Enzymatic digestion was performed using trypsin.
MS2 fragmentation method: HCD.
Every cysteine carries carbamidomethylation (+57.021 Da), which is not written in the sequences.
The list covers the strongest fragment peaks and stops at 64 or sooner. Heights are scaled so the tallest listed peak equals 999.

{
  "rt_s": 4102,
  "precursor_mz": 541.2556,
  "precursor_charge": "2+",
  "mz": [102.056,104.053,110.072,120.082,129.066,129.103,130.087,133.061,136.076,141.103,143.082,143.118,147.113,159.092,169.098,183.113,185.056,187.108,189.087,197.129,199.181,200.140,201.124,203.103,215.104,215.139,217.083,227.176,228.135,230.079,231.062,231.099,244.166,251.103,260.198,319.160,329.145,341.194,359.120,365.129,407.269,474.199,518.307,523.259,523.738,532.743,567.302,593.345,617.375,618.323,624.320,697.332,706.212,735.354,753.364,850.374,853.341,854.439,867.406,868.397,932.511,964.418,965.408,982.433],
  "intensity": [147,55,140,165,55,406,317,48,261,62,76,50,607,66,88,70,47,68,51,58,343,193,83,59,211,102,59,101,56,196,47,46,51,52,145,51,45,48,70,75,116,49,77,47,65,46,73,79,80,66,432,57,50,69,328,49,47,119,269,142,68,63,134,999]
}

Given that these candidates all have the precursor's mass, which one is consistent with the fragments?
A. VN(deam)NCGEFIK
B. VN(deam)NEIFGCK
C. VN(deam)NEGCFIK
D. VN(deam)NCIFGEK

C.

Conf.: very high
Annotation:
147.113,y(1)
260.198,y(2)
407.269,y(3)
567.302,y(4)
624.320,y(5)
753.364,y(6)
867.406,y(7)
982.433,y(8)
215.104,b(2)
329.145,b(3)
129.103,y(1)-H2O
130.087,y(1)-NH3
735.354,y(6)-H2O
850.374,y(7)-NH3
964.418,y(8)-H2O
965.408,y(8)-NH3
187.108,a(2)
532.743,precursor-NH3++
230.079,int N(deam)N
359.120,int N(deam)NE
365.129,int GCF
102.056,immonium E
120.082,immonium F